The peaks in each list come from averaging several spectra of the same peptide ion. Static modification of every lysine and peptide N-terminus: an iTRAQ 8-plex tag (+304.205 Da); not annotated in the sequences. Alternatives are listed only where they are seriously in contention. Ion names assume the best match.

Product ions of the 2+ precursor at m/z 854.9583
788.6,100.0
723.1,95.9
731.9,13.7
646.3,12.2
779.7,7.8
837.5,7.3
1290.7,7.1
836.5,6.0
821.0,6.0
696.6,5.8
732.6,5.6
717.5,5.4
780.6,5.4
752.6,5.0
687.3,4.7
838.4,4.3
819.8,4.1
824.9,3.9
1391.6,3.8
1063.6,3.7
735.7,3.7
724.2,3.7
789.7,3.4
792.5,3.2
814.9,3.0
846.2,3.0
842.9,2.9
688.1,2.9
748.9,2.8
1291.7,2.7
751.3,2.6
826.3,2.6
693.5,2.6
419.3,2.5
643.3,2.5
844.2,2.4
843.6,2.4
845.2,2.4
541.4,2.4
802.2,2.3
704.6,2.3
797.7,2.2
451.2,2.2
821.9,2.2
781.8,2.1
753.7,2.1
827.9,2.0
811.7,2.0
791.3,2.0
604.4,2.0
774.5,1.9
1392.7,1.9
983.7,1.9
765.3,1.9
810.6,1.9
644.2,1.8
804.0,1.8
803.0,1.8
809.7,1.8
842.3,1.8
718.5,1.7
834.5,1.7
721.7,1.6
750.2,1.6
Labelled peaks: 419.3 -> y4 | 646.3 -> y6 +NL | 717.5 -> b4 | 1063.6 -> b7 +MSQ | 1290.7 -> b9 +NL | 1391.6 -> b10 +T | 731.9 -> b11(2+) +A | 718.5 -> b4+i | 1291.7 -> b9+i | 1392.7 -> b10+i
Best hit: AVEIMSQNLTALD
Confidence: fairly high
Mods: only the fixed ones | Formula: C66[13C]7H125N18[15N]O25S | Explained intensity: 13% | Bond coverage: 5 of 12 | From protein: Acetylornithine aminotransferase, chloroplastic/mitochondrial (WIN1, Q9M8M7) | Protein positions: 445-457 | Taxon: Arabidopsis thaliana | Order taken from the database: A1-I4, M5-Q7, N8-L9, L12-D13

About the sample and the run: Sampled organism(s): Arabidopsis thaliana. Precursor fragmentation: CID. The fragment scans are low resolution (about ±0.5 m/z).